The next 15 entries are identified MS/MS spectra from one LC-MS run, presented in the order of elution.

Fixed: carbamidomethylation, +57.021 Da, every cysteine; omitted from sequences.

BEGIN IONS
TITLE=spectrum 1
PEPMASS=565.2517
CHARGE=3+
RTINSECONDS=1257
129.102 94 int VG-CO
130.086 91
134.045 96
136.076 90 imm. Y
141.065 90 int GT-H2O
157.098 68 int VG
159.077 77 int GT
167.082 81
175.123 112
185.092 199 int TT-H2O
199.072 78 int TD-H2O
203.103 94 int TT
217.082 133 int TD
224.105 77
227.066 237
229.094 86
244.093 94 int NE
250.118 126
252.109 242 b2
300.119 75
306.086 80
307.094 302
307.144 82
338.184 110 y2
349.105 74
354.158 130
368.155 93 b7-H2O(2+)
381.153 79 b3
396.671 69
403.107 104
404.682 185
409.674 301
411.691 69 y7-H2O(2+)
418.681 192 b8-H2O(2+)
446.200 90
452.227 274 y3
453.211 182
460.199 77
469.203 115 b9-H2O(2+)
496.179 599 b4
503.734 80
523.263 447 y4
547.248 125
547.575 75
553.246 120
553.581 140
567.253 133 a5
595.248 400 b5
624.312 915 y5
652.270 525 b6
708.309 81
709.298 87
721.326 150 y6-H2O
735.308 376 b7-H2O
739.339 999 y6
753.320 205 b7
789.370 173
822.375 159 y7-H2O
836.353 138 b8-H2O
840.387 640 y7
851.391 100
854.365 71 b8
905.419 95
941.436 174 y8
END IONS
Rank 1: HNEDVGTTTDTANYR 0.99
Formula: C68H104N22O29 | Explained intensity: 68% | Cleavages seen: 12 of 14 | Protein's organism: Aspergillus oryzae

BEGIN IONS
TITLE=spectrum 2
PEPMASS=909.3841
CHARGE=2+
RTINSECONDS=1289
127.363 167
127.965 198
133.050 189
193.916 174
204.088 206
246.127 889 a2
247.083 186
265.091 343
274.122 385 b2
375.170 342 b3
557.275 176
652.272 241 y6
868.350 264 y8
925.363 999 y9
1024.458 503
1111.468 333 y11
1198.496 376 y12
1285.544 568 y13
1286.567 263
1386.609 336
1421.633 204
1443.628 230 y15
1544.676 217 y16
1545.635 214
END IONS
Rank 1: CLTGTSSSVGSESCNGSK 0.90
Formula: C68H116N22O32S2 | Explained intensity: 61% | Cleavages seen: 8 of 17 | Protein's organism: Aspergillus oryzae

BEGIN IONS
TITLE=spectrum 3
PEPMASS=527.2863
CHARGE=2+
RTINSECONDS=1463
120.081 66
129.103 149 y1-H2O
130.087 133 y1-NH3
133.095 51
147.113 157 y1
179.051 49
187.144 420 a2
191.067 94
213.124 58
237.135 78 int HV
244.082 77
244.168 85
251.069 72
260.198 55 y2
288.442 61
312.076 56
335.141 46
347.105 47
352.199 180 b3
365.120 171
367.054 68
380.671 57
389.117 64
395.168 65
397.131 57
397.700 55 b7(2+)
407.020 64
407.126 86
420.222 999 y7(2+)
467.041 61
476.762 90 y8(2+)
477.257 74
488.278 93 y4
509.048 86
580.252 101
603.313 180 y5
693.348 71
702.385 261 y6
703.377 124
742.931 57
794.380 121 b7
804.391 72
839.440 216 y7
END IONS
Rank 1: TLHVDNNLK 0.99
Formula: C45H76N14O15 | Explained intensity: 61% | Cleavages seen: 7 of 8 | Protein's organism: Aspergillus oryzae

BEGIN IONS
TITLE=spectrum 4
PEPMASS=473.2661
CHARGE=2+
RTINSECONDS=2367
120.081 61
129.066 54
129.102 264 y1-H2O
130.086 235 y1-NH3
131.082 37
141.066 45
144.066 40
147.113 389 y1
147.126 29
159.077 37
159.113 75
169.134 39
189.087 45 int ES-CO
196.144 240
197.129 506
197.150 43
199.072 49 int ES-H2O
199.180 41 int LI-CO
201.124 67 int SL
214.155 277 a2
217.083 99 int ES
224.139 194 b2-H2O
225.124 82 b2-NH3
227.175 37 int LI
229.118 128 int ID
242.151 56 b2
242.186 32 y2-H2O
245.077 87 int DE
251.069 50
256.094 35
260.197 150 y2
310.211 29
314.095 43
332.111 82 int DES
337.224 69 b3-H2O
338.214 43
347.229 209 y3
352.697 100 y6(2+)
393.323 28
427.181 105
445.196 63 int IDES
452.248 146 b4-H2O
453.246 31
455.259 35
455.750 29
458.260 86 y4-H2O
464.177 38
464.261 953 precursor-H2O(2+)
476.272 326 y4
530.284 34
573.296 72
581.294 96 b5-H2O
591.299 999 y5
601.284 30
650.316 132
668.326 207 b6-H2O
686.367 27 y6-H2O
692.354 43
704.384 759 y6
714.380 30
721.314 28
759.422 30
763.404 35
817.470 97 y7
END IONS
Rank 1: QLIDESLK 0.99
Formula: C41H72N10O15 | Explained intensity: 75% | Cleavages seen: 7 of 7 | Protein's organism: Aspergillus oryzae

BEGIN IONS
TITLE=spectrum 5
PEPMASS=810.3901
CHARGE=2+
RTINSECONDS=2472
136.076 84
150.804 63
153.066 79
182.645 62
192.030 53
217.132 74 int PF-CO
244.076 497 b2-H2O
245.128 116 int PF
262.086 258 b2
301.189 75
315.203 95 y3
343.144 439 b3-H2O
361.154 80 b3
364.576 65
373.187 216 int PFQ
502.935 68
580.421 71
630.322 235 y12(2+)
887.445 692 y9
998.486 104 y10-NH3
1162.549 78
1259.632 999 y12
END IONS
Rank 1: CTVPFQPATDSTPAK 0.90
Formula: C70H110N18O24S | Explained intensity: 84% | Cleavages seen: 4 of 14 | Protein's organism: Aspergillus oryzae

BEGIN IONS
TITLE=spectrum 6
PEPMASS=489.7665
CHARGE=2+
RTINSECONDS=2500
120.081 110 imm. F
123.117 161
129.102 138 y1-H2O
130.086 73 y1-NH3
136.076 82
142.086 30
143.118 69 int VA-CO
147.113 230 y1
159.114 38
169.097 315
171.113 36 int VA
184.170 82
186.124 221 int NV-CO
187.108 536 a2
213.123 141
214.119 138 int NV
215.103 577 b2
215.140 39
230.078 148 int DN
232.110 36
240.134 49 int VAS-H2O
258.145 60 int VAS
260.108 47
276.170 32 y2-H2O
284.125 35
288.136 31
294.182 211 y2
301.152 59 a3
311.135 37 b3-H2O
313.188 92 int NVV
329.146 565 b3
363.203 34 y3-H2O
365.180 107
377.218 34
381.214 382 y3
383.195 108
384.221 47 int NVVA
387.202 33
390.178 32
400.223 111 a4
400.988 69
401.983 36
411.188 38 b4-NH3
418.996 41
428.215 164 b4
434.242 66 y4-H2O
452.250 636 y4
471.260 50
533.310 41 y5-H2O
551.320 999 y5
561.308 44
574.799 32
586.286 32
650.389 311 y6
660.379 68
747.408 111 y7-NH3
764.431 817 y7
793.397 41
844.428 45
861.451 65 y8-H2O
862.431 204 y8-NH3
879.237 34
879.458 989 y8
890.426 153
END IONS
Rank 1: VDNVVASFK 0.99
Formula: C44H71N11O14 | Explained intensity: 81% | Cleavages seen: 8 of 8 | Protein's organism: Aspergillus oryzae

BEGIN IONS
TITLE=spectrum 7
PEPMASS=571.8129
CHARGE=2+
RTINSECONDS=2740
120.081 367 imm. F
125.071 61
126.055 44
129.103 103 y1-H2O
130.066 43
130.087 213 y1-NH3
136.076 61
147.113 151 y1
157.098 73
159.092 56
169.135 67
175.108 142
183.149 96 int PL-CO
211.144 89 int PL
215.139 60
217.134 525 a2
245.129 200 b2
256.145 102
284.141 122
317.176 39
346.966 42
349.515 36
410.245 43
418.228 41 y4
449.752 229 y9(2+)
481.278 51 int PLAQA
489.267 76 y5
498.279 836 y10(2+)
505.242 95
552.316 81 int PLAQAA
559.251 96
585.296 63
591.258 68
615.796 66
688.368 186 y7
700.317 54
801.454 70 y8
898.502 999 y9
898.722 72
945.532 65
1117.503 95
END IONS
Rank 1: FPPLAQAAAEK 0.99
Formula: C53H83N13O15 | Explained intensity: 72% | Cleavages seen: 7 of 10 | Protein's organism: Aspergillus oryzae

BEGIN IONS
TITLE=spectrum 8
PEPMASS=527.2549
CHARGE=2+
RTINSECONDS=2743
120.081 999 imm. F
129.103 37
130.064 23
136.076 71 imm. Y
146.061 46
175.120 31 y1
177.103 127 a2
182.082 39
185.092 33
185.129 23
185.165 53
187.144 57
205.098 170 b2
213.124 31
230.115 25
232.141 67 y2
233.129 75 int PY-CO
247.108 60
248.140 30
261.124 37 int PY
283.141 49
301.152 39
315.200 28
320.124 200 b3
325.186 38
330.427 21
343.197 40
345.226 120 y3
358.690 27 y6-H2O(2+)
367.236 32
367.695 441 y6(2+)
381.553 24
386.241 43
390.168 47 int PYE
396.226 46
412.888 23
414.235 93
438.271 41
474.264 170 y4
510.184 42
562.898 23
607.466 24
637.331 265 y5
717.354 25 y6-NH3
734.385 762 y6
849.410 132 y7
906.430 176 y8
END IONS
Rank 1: FGDPYELGR 0.99
Formula: C48H68N12O15 | Explained intensity: 79% | Cleavages seen: 8 of 8 | Protein's organism: Aspergillus oryzae

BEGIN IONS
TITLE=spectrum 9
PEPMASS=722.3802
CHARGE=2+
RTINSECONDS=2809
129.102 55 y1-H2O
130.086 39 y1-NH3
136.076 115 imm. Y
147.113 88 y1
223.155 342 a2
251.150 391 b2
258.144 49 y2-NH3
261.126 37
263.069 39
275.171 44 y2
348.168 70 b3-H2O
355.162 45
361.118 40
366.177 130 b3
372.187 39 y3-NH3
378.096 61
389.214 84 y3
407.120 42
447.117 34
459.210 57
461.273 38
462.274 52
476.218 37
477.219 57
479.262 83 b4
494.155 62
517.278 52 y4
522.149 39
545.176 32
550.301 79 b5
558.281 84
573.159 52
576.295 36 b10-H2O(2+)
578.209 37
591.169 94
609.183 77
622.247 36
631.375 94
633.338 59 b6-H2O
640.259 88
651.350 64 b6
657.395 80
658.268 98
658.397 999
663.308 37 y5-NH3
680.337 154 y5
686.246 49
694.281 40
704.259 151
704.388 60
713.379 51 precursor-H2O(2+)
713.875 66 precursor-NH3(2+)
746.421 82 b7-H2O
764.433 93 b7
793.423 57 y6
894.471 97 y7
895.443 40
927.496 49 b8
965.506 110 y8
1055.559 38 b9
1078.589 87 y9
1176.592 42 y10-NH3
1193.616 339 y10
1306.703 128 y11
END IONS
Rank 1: HLDLATIYQNQK 0.99
Formula: C64H102N18O20 | Explained intensity: 54% | Cleavages seen: 11 of 11 | Protein's organism: Aspergillus oryzae

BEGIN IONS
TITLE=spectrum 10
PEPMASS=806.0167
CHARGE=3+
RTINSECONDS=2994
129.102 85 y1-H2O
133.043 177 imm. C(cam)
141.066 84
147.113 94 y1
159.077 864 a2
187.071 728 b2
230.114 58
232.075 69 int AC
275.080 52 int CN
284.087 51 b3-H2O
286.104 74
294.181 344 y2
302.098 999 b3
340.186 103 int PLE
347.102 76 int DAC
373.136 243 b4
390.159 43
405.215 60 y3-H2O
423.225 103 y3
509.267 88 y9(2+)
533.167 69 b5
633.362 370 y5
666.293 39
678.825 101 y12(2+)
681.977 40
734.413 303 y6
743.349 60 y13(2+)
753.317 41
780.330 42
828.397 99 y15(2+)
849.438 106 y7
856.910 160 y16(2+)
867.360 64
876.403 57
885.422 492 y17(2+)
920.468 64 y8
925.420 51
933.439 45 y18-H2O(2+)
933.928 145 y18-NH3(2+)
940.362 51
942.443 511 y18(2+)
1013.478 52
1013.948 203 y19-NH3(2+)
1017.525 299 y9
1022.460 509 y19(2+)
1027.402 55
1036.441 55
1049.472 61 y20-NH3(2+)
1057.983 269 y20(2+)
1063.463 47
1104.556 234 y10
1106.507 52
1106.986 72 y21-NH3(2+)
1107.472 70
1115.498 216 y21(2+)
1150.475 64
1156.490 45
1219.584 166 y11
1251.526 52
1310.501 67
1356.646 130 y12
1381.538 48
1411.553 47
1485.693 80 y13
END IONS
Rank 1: DADACNGGGIEHDSPADTPLEFK 0.99
Formula: C100H150N28O40S | Explained intensity: 87% | Cleavages seen: 19 of 22 | Protein's organism: Aspergillus oryzae

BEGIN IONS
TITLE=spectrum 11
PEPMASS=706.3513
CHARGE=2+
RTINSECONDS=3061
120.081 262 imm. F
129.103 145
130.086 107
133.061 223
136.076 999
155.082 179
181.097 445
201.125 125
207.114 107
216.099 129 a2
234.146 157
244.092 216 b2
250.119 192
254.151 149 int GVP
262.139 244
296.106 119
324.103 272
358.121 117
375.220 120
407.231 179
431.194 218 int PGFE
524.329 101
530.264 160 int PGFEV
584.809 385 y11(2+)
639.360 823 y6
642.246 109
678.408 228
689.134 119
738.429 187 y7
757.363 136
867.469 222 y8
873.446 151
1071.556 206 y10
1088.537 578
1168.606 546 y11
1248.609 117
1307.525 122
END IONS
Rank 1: DQPGFEVPNGVPR 0.90
Formula: C62H94N18O20 | Explained intensity: 39% | Cleavages seen: 5 of 12 | Protein's organism: Aspergillus oryzae

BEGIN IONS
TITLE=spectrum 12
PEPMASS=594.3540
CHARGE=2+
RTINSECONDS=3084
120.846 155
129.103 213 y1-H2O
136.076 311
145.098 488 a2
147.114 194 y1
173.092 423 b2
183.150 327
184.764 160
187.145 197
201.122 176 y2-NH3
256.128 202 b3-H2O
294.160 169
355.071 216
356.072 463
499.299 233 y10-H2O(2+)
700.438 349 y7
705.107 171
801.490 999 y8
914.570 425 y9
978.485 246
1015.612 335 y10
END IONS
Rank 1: TATLTIQLAGAK 0.90
Formula: C52H94N14O17 | Explained intensity: 63% | Cleavages seen: 5 of 11 | Protein's organism: Aspergillus oryzae

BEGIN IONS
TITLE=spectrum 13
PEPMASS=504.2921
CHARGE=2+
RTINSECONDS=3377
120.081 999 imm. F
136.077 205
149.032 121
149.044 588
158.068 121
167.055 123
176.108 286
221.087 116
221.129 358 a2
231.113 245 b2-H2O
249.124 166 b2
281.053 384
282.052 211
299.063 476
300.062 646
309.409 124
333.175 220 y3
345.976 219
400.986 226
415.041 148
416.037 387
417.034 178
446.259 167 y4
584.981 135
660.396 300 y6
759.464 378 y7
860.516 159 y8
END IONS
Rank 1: FTVTLIADK 0.99
Formula: C47H78N10O14 | Explained intensity: 39% | Cleavages seen: 5 of 8 | Protein's organism: Aspergillus oryzae

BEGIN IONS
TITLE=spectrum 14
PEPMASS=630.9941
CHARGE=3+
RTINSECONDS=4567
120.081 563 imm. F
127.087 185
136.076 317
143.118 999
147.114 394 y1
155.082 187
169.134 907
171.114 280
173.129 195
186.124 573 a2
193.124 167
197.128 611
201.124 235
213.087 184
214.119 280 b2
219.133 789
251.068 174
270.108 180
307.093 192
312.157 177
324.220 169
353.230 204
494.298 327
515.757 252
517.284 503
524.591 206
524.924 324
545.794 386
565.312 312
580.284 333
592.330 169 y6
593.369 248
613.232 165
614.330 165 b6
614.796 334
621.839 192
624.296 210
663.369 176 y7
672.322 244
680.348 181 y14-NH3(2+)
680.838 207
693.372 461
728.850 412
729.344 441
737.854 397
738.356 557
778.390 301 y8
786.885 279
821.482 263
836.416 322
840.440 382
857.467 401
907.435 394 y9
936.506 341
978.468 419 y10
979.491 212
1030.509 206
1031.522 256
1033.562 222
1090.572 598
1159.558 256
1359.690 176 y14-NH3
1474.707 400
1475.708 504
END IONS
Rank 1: NVGFPVVTVAEDAASSSIK 0.90
Formula: C83H135N21O29 | Explained intensity: 18% | Cleavages seen: 8 of 18 | Protein's organism: Aspergillus oryzae

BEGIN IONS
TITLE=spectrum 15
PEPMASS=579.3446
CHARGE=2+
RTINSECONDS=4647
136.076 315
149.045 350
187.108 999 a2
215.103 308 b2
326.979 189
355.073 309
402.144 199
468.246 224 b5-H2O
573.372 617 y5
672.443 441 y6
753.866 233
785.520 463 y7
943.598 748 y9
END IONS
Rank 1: DVGTLVLATLR 0.90
Formula: C51H92N14O16 | Explained intensity: 70% | Cleavages seen: 4 of 10 | Protein's organism: Aspergillus oryzae

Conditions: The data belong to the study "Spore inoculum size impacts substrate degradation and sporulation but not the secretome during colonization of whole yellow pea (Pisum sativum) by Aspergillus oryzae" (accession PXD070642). Organisms in this study: Lathyrus oleraceus and Aspergillus oryzae RIB40. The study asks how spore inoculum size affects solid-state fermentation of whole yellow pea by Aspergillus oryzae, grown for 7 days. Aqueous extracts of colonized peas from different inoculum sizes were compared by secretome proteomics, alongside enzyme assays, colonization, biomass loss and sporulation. Sample details: material: aqueous extract of colonized pea; time: 7 days; medium: whole yellow pea (solid-state fermentation). Cleaved with trypsin. MS instrument: Orbitrap Exploris 480.